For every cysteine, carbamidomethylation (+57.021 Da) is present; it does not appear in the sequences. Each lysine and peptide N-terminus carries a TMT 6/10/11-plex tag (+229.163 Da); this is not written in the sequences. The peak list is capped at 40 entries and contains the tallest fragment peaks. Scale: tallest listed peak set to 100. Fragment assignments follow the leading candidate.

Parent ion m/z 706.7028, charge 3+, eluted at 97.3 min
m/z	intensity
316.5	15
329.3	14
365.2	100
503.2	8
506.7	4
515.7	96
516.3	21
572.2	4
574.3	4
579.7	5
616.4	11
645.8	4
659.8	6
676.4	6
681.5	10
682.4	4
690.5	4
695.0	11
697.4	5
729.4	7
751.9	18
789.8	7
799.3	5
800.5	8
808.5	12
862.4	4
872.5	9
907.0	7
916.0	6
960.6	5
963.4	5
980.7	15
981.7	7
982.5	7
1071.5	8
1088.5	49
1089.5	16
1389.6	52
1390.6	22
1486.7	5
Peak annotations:
* 365.2 = b5²⁺ or y6²⁺
* 515.7 = b8²⁺
* 1389.6 = b11 or y12
* 1088.5 = y9
* 751.9 = b12²⁺
* 1089.5 = y9 13C
* 808.5 = b13²⁺
* 695.0 = b11²⁺ or y12²⁺
* 616.4 = y5
* 872.5 = b14²⁺
* 800.5 = y7
* 503.2 = y4
* 1071.5 = y9-NH3
* 907.0 = b15-H2O²⁺
* 916.0 = b15²⁺
* 659.8 = b10²⁺
* 1486.7 = y13-H2O
* 960.6 = y8
* 963.4 = b16-H2O²⁺
* 579.7 = b9²⁺
* 506.7 = b8-H2O²⁺
Sequence: GNRGDSVDQCALIQSIR - secure
Elemental formula: C83[13C]4H149N28[15N]O30S
Precursor error: +0.7 ppm
Share of listed intensity explained: 73%
Protein's organism: Mus musculus
Neutral mass: 2117.087 Da
Residues the ladder does not order: G1-D8, A11-L12, I16-R17

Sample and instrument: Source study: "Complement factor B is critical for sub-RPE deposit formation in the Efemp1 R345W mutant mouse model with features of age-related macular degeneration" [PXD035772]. The sample comes from Mus musculus. Digestion protease: trypsin. The spectra come from Orbitrap Fusion Lumos, and fragmentation was by CID. Fragment masses are of low resolution, good to about 0.5 m/z.